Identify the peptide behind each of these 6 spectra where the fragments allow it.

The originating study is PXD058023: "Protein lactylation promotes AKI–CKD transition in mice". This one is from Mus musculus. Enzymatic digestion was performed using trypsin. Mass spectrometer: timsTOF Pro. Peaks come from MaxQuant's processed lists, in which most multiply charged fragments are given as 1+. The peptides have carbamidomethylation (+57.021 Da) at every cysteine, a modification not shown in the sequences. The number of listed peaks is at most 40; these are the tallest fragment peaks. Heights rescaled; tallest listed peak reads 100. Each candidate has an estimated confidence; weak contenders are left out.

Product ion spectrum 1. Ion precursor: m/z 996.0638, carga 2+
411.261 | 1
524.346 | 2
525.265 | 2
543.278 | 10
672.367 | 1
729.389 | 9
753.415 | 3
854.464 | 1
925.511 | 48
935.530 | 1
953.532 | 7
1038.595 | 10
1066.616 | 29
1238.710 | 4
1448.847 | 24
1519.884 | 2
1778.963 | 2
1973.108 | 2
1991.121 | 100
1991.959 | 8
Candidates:
1) VLDSGAPIK[Lactyl]IPVGPETLGR: uncertain
What each peak is: internal-PIK[Lactyl] (411.261) | internal-PIK[Lactyl]I (524.346) | b6-H2O (525.265) | b6 (543.278) | y6 (672.367) | y7 (729.389) | b8 (753.415) | y9 (925.511) | b9 (953.532) | y10 (1038.595) | b10 (1066.616) | y11 (1238.710) | y13 (1448.847) | y14 (1519.884) | y17 (1778.963) | p (1991.121)

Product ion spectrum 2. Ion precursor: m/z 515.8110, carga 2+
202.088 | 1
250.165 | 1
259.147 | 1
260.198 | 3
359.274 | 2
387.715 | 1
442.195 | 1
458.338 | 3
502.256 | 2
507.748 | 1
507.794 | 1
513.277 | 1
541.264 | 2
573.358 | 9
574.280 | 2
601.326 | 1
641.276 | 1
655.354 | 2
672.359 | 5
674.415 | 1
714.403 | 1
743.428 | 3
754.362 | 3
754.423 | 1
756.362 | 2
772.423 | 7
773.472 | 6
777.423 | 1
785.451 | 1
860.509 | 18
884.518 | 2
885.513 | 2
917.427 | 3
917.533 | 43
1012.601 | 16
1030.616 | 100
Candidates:
1) LGSK[Lactyl]DVVIK: favoured
What each peak is: y2 (260.198) | y4 (458.338) | internal-SK[Lactyl]DV (502.256) | y5 (573.358) | b6 (672.359) | y6 (773.472) | y7 (860.509) | b8 (884.518) | b8 13C (885.513) | y8 (917.533) | p (1030.616)

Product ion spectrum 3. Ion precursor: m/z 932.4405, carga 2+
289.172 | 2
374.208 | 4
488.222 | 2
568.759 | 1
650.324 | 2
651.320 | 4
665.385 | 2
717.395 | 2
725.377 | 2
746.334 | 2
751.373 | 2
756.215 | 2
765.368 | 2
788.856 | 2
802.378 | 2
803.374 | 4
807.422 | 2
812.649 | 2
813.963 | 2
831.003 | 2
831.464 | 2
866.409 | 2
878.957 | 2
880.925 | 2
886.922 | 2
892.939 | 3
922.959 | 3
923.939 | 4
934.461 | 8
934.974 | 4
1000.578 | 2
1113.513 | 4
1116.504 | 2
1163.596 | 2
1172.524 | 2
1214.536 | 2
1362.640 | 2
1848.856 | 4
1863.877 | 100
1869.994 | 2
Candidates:
1) M[Oxidation]LLEFTDTSYEEK[hydroxyisobutyryl]R: outside chance
What each peak is: b3 (374.208) | b5 (650.324) | b6 (751.373) | y12^2 (802.378) | b7 (866.409) | p-NH3^2 (923.939) | y8 (1113.513) | y9 (1214.536) | p (1863.877)

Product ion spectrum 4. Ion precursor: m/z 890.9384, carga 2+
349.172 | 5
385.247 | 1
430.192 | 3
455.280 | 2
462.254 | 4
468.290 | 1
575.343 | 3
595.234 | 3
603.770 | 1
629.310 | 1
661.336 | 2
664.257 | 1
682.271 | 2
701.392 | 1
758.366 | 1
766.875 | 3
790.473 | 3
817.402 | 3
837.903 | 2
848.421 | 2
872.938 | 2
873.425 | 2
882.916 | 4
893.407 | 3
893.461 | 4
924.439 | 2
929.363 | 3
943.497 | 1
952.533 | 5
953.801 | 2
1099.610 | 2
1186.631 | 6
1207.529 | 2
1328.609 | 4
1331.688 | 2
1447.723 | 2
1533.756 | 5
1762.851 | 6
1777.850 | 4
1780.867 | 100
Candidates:
1) FTSDGSSFYK[hydroxyisobutyryl]IISDK: probable
Chemical formula: C81H121N17O28 | Bonds covered: 8 of 14 | From protein: Dipeptidyl peptidase 4 (Dpp4, P28843) | Termini: one end was not made by the enzyme
What each peak is: y3 (349.172) | y4 (462.254) | y5 (575.343) | b6 (595.234) | b10^2 (603.770) | b7-H2O (664.257) | b7 (682.271) | y13-NH3^2 (758.366) | y13^2 (766.875) | y14^2 (817.402) | y7 (952.533) | y8 (1099.610) | y9 (1186.631) | p (1780.867)

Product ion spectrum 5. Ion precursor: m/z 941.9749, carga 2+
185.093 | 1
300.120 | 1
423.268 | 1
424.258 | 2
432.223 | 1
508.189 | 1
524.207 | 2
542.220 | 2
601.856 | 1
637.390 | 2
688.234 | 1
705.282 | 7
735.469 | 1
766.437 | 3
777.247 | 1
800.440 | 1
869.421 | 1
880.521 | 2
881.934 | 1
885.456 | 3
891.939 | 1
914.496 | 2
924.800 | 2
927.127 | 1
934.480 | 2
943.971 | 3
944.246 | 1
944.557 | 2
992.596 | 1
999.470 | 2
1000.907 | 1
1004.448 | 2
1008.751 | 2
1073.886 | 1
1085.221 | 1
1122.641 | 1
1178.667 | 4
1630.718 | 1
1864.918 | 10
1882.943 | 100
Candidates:
1) NPDSQYGELIEK[hydroxyisobutyryl]YIK: outside chance
2) NPDSQYGELIEKYIK[hydroxyisobutyryl]: outside chance
These differ only in where the modification sits.
What each peak is, assuming the first: y3 (423.268) | b5-H2O (524.207) | b5 (542.220) | y4 (637.390) | b6 (705.282) | y5 (766.437) | y7 (992.596) | b9 (1004.448) | y9 (1178.667) | p (1882.943)

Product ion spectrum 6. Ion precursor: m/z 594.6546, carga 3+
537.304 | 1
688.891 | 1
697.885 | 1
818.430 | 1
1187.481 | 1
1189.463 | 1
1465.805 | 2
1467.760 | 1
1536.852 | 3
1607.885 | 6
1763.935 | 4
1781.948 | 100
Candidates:
1) SSAAAHTEK[hydroxyisobutyryl]TQIRPAK: uncertain
What each peak is: y11-H2O^2 (688.891) | y11^2 (697.885) | b15^2 (818.430) | y12 (1465.805) | b13 (1467.760) | y13 (1536.852) | y14 (1607.885) | p (1781.948)